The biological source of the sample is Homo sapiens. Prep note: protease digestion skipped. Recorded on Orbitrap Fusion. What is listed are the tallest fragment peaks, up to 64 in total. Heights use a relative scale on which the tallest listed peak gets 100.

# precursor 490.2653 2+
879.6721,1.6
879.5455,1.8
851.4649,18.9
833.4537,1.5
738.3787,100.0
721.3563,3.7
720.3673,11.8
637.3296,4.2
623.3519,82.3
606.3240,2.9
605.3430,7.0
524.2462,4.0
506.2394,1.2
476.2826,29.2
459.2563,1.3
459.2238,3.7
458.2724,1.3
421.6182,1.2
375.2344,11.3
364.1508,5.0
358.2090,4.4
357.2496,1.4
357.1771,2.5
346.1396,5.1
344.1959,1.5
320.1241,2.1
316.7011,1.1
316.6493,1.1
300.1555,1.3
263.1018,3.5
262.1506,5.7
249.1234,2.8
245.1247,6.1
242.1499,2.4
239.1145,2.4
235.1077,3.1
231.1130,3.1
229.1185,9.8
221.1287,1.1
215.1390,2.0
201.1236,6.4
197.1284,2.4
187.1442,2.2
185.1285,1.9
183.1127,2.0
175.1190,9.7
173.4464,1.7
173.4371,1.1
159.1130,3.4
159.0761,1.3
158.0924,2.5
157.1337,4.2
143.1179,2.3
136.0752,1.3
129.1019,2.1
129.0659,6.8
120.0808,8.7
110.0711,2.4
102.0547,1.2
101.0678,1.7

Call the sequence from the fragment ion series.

With m/z 490.2653 and charge 2+, the precursor has a neutral mass of 978.516 Da.

We read the y series from the C-terminus, starting from water plus a proton (19.018):
y1 175.1190: +156.1012 = R
y2 262.1506: +87.0316 = S
y3 375.2344: +113.0838 = L/I
y4 476.2826: +101.0482 = T
y5 623.3519: +147.0693 = F
y6 738.3787: +115.0268 = D
y7 851.4649: +113.0862 = L/I
What is left from the last y ion to MH+: 128.06 = possibly Q, or A + G

The b-ion series, read from the N-terminus, with a start of 1.007 (one proton):
b 129.0659: +128.0586 = possibly Q, or A + G
b 242.1499: +113.0840 = L/I
b 357.1771: +115.0272 = D

Reading, N- to C-terminus: <gap 128.0586>LDFTLSR (unresolved stretches are given as masses). L stands for leucine or isoleucine, which have the same mass.

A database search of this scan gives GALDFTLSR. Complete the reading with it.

128.0586: GA, 128.059 by calculation
The whole peptide comes to 978.513 Da, against 978.516 measured.

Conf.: near certain
Labelled peaks: y1 at 175.12, y2 at 262.15, y3 at 375.23, y4 at 476.28, y5 at 623.35, y6 at 738.38, y7 at 851.46, b2 at 129.07, b3 at 242.15, b4 at 357.18, y1-17 at 158.09, y2-17 at 245.12, y3-17 at 358.21, y4-18 at 458.27, y4-17 at 459.26, y5-18 at 605.34, y5-17 at 606.32, y6-18 at 720.37, y6-17 at 721.36, y7-18 at 833.45, internal-AL-28 at 157.13, internal-LS-18 at 183.11, internal-AL at 185.13, internal-TL-28 at 187.14, internal-TL-18 at 197.13, internal-LS at 201.12, internal-TL at 215.14, internal-FT-28 at 221.13, internal-LD at 229.12, internal-FT-18 at 231.11, internal-DF-28 at 235.11, internal-FT at 249.12, internal-DF at 263.10, internal-ALD at 300.16, internal-DFT-18 at 346.14, internal-DFT at 364.15, imm. F at 120.08